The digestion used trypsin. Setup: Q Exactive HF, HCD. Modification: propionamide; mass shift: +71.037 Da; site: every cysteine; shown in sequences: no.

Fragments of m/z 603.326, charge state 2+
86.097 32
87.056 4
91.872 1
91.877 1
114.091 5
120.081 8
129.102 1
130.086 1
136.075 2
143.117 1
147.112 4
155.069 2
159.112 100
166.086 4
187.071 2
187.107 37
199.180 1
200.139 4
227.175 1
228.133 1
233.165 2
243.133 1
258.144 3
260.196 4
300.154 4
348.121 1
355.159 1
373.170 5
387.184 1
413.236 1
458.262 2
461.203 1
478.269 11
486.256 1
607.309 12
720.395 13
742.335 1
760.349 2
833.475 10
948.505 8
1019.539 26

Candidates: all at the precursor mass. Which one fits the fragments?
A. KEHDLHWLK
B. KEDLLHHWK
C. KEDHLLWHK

Chosen: B (KEDLLHHWK). b and y ions that find a matching peak: 4 for A, 8 for B and 5 for C.

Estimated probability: 99%
Ions assigned:
y(1)	147.112
y(4)	607.309
y(5)	720.395
y(6)	833.475
y(7)	948.505
b(2)	258.144
b(3)	373.170
b(4)	486.256
y(1)-H2O	129.102
y(1)-NH3	130.086
b(3)-H2O	355.159
a(4)	458.262
internal-HHW	461.203
immonium L/I	86.097